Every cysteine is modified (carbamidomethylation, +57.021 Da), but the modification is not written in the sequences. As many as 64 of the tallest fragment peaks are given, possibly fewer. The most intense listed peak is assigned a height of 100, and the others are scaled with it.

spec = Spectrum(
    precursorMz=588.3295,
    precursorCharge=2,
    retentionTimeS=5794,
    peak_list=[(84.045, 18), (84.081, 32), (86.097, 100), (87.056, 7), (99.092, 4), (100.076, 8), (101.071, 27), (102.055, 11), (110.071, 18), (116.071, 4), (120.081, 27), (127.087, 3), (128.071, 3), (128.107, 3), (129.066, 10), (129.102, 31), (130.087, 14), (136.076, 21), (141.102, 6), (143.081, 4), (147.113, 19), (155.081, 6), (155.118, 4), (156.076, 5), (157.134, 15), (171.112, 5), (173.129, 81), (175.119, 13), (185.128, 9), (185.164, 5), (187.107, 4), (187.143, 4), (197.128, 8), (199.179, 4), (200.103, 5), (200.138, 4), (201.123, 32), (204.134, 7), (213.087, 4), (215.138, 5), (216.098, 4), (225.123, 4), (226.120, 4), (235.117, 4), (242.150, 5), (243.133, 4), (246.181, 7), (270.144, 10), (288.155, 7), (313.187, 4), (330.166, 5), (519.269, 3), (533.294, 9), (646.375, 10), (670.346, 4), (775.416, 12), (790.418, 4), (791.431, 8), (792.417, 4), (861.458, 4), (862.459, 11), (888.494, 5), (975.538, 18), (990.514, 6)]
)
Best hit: SLSIEIGTEVK [99%]
PTMs: none; Mass error: -0.1 ppm; Intensity explained: 59%; Bonds covered: 7 of 10; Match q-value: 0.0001; Protein match: BET1 homolog (BET1, A0A674H1G8); Protein positions: 45-55; Taxon: Taeniopygia guttata; Order taken from the database: S1-L2, G7-E9
Ion assignments:
- E-H2O immonium, 84.05
- K-NH3 immonium, 84.08
- L/I immonium, 86.10
- E immonium, 102.06
- y1-H2O, 129.10
- y1-NH3, 130.09
- y1, 147.11
- int. IG, 171.11
- a2, 173.13
- b2, 201.12
- int. IE-CO, 215.14
- int. IE-H2O, 225.12
- int. IE, 243.13
- y2, 246.18
- b3-H2O, 270.14
- b3, 288.16
- int. SIE, 330.17
- y5, 533.29
- y6, 646.38
- y7, 775.42
- y8, 888.49
- y9, 975.54
Probably co-isolated: ALQASALSAWR/2 at m/z 587.32, with y1 175.12, b2 185.13, b3 313.19, y4 519.27, y7 790.42, y8 861.46

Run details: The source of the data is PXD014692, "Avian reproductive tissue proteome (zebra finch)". Sample species: Taeniopygia guttata. Digested with trypsin. Fragmentation by HCD; spectra measured on Q Exactive.